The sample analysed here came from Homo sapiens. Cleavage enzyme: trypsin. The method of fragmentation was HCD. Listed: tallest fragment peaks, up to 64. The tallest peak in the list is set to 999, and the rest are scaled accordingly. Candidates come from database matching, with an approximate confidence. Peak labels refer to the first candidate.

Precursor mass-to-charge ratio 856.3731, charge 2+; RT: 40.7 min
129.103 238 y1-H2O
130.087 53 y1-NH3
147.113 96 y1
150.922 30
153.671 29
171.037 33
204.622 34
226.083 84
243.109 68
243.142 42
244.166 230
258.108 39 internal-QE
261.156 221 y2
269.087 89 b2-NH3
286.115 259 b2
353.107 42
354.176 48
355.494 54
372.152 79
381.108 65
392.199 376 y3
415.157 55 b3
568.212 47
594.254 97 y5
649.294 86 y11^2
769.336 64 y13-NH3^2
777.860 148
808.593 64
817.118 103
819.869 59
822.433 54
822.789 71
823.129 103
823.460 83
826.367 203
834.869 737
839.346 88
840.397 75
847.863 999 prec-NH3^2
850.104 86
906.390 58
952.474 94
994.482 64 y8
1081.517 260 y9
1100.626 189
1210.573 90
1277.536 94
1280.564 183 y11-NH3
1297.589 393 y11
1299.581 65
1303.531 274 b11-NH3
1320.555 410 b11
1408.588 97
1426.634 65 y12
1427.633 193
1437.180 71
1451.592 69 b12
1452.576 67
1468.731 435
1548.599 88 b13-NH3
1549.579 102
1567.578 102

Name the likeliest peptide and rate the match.
[+43.0058]-NQESESMRLSDMNK - 99%

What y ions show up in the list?
y1, y2, y3, y5, y8, y9, y11 and y12.